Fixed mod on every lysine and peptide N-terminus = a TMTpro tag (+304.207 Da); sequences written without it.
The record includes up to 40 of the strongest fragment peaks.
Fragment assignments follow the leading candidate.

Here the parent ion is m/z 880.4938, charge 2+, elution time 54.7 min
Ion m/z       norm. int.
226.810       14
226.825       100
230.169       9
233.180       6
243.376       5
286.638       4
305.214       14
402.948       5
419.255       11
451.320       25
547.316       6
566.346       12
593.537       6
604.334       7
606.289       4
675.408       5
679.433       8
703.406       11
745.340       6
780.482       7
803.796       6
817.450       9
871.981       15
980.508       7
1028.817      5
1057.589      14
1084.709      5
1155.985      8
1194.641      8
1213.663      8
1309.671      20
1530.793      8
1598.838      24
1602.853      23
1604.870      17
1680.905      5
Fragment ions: y(1)+ +K = 451.320, y(2)+ +D = 566.346, y(3)+ +L = 679.433, y(4)+ +T = 780.482, y(6)+ +NY = 1057.589, y(8)+ +GV = 1213.663, b(1)+ +N = 419.255, b(2)+ +Q = 547.316, b(3)+ +G = 604.334, b(4)+ +V = 703.406, b(5)+ +N = 817.450, b(6)+ +Y = 980.508, b(8)+ +TL = 1194.641, b(9)+ +D = 1309.671, a(4)+ = 675.408, precursor-NH3++ = 871.981, tag ion = 305.214
Peptide call: NQGVNYTLDK
Match confidence: almost certain
Chemical formula: C65[13C]14H128N16[15N]4O24
Precursor error: -1.8 ppm
Share of listed intensity explained: 42%
Bonds covered: 9 of 9
Protein match: BMP family ABC transporter substrate-binding protein (B9G79_16100, A0A1Z3NBX7)
Residues: 282-291
Protein's organism: Bdellovibrio bacteriovorus
Measured neutral mass: 1758.973 Da
Residues the ladder does not order: none

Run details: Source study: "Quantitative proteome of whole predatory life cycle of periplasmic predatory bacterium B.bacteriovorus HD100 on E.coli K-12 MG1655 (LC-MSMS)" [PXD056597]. In terms of species, the sample is from Bdellovibrio bacteriovorus HD100. Sample details: strain: HD100 and K-12 MG1655; material: cell pellet; genotype: wild type; medium: Ca/HEPES buffer. Peptides were generated by digestion with trypsin. The mass spectrometer was Orbitrap Fusion Lumos.